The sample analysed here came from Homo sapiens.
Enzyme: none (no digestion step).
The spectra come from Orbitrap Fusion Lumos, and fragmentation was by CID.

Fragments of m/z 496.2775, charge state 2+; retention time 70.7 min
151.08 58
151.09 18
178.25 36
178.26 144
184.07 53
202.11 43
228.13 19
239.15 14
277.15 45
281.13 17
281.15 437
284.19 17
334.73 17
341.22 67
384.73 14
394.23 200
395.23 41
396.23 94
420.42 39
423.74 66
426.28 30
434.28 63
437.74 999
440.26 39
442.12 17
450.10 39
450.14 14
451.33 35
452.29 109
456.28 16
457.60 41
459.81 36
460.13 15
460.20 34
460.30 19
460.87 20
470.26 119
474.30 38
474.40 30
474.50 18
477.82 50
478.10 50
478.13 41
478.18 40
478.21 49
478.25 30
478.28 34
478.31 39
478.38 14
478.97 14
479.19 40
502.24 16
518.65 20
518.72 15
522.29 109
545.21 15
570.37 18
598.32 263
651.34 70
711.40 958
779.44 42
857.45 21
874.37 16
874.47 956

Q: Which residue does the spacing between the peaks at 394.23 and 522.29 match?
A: Between the peaks lies a gap of 128.06, matching glutamine (Q), for which the residue mass is 128.06.

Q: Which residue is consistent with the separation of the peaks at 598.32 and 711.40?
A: Between the peaks lies a gap of 113.08, matching leucine or isoleucine (L/I), for which the residue mass is 113.08.

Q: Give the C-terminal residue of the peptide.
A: V, that is, valine.

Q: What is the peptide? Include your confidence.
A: VQIEQLYV (99%)

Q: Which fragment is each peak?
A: b6 = 711.40, b7 = 874.47, y2 = 281.15, b5 = 598.32, y3 = 394.23, b4 = 470.26, y4 = 522.29, y5 = 651.34, b3 = 341.22, int(LY) = 277.15, b7-NH3 = 857.45, b2 = 228.13

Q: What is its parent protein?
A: Interferon regulatory factor 8 (IRF8, Q02556), residues 367 to 374.